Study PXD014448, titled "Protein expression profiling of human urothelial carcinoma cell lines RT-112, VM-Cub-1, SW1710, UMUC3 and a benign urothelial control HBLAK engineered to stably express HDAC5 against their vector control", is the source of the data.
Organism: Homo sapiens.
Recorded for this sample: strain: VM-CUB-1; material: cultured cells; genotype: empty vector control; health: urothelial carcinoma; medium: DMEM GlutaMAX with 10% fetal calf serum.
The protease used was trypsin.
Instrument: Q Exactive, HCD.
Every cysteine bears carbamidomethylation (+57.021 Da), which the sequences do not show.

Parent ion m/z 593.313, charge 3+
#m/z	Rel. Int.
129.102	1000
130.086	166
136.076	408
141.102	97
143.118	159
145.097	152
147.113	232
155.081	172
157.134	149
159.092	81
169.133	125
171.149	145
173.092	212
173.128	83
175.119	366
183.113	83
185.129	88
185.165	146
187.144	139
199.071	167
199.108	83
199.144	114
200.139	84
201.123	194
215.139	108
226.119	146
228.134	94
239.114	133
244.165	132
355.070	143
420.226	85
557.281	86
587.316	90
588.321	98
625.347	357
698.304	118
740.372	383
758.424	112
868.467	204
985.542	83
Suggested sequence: ATATHTDVLKDGFVFR
Match confidence: 90%
Modifications: none; Elemental formula: C80H124N22O24; Monoisotopic mass: 1776.9159 Da; Matched intensity: 30%; Bonds covered: 6 of 15; Taxon: Homo sapiens; Observed mass: 1776.917 Da; Residues the ladder does not order: A1-T2, A3-D7, V8-L9, G12-F15
Marked peaks: 740.372 (y6), 175.119 (y1), 625.347 (y5), 173.092 (b2), 868.467 (y7), 155.081 (b2-H2O), 145.097 (a2), 226.119 (b3-H2O), 698.304 (b7)